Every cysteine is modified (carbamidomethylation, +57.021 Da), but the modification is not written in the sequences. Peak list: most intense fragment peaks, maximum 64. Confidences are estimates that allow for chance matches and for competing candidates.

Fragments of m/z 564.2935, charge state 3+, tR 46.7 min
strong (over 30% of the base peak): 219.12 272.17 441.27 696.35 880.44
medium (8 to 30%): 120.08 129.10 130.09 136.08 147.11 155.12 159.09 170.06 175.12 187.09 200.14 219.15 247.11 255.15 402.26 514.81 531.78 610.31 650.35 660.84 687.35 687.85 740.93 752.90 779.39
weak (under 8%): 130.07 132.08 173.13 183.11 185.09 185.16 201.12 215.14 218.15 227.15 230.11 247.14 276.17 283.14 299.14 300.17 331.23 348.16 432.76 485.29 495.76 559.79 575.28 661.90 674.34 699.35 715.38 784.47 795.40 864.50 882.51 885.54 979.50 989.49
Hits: {"WIATTQFQPTDARR": "almost certain, 99%"}
Backbone bonds with an ion: 9 of 13
Peak identities: 120.08 = imm. F | 159.09 = imm. W | 175.12 = y1 | 272.17 = a2 | 300.17 = b2 | 402.26 = y3 | 495.76 = y8^2+ | 559.79 = y9^2+ | 610.31 = y10^2+ | 660.84 = y11^2+ | 687.35 = y12-H2O^2+ | 687.85 = y12-NH3^2+ | 696.35 = y12^2+ | 715.38 = y6 | 752.90 = y13^2+

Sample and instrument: Organism of origin: Nasonia vitripennis. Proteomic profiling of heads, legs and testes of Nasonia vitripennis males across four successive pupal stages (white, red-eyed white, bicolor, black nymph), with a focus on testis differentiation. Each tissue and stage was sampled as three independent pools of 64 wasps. The enzyme used for digestion was trypsin. Instrument for these spectra: Q Exactive HF.